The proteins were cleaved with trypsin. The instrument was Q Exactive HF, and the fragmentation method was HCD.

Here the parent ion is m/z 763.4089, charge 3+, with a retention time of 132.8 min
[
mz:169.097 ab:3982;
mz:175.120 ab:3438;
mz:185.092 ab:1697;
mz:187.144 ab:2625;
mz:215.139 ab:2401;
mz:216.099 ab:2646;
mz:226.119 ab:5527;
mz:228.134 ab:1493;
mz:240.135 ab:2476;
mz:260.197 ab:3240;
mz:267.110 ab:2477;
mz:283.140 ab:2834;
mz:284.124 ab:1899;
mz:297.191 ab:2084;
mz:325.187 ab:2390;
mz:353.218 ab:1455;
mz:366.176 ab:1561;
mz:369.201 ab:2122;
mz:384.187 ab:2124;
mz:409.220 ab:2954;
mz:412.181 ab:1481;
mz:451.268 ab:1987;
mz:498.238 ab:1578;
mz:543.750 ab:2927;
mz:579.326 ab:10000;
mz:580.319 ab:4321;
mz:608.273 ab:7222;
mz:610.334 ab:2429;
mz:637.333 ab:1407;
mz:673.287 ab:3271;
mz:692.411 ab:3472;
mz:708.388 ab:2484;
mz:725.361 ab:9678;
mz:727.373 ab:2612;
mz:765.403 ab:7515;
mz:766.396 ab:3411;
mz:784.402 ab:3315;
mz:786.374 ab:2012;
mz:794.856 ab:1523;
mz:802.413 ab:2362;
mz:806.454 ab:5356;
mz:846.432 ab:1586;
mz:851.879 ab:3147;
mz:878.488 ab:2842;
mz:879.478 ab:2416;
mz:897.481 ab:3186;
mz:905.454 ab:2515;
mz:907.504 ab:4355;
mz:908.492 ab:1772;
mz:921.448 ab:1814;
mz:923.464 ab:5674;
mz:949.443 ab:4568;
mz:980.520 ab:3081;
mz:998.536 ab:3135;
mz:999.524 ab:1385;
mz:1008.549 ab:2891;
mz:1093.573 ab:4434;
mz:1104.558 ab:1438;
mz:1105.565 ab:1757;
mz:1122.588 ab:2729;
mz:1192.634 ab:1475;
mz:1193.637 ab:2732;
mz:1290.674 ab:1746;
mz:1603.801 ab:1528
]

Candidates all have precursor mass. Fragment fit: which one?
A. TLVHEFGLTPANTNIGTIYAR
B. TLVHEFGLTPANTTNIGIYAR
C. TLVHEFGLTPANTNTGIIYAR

B

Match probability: 0.99
Peak annotations:
169.10  internal-PA
175.12  y(1)
187.14  a(2)
215.14  b(2)
216.10  internal-NT
228.13  internal-NI
267.11  internal-HE
283.14  internal-PAN
366.18  internal-VHE
384.19  internal-TPAN
409.22  y(3)
451.27  b(4)
579.33  y(5)
580.32  b(5)
637.33  y(12)-NH3^2+
692.41  y(6)
727.37  b(6)
766.40  b(7)-H2O
784.40  b(7)
806.45  y(7)
846.43  b(16)-H2O^2+
879.48  b(8)-H2O
897.48  b(8)
907.50  y(8)
980.52  b(9)-H2O
998.54  b(9)
1008.55  y(9)
1105.57  y(10)-NH3
1122.59  y(10)
1193.64  y(11)
1290.67  y(12)